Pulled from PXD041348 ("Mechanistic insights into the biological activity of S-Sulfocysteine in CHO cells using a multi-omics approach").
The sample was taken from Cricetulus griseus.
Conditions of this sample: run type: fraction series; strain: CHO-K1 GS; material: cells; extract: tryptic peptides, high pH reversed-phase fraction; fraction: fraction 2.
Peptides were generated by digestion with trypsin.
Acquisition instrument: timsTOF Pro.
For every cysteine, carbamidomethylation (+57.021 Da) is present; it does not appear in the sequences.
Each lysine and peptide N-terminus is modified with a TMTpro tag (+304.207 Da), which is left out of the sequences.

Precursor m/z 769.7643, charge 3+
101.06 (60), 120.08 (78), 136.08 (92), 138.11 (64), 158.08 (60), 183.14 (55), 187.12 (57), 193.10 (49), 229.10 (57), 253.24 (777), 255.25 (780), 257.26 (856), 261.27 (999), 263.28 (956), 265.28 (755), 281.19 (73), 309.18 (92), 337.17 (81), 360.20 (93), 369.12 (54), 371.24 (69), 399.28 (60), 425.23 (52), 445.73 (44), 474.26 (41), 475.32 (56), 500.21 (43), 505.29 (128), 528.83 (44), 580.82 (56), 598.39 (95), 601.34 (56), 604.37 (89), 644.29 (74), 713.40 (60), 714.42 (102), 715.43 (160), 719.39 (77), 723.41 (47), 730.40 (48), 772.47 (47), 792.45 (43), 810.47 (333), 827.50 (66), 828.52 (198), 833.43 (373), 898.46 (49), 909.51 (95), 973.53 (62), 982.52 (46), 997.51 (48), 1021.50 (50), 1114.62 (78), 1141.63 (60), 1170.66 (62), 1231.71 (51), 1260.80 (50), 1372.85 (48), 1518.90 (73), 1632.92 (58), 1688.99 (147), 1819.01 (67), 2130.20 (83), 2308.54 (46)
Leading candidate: AEPLINLDVNNPDFK (probable, 90%)
Modifications: only the fixed ones
Chemical formula: C92[13C]14H169N21[15N]4O31
Monoisotopic mass: 2306.2767 Da
Organism: Cricetulus griseus
Measured neutral mass: 2306.271 Da
Specificity: one end was not made by the enzyme
Peak assignments:
y2+	598.39
y3+	713.40
y4+	810.47
b2+	505.29
b4+	715.43
b5+	828.52
b8+	1170.66
y4-H2O+	792.45
imm F	120.08